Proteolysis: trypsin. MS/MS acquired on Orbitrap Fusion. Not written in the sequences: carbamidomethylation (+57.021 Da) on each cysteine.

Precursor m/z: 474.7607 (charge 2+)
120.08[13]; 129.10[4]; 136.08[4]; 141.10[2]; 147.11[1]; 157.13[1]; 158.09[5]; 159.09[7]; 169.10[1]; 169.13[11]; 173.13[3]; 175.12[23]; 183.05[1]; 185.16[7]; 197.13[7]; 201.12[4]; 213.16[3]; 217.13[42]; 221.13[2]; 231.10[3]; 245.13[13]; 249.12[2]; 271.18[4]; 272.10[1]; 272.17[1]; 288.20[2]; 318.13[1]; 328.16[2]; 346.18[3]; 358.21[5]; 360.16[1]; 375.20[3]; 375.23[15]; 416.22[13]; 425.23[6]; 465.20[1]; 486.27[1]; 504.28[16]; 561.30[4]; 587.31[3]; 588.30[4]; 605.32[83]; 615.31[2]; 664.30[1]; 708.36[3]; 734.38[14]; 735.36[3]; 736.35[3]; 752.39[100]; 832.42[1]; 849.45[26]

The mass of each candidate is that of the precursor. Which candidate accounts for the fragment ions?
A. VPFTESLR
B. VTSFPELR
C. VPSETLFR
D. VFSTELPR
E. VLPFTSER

A. The matched b and y ions number 9 for A, 5 for B, 5 for C, 4 for D and 4 for E.

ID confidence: very high, 99%
Fragment assignments:
m/z 175.12: y1
m/z 288.20: y2
m/z 375.23: y3
m/z 504.28: y4
m/z 605.32: y5
m/z 752.39: y6
m/z 849.45: y7
m/z 425.23: y7 2+
m/z 197.13: b2
m/z 158.09: y1-NH3
m/z 271.18: y2-NH3
m/z 358.21: y3-NH3
m/z 486.27: y4-H2O
m/z 587.31: y5-H2O
m/z 588.30: y5-NH3
m/z 734.38: y6-H2O
m/z 832.42: y7-NH3
m/z 416.22: y7-H2O 2+
m/z 169.13: a2
m/z 173.13: int(SL-CO)
m/z 201.12: int(SL)
m/z 217.13: int(PF-CO)
m/z 221.13: int(FT-CO)
m/z 231.10: int(TE)
m/z 245.13: int(PF)
m/z 249.12: int(FT)
m/z 318.13: int(TES)
m/z 328.16: int(PFT-H2O)
m/z 346.18: int(PFT)
m/z 465.20: int(FTES)
m/z 120.08: Imm-F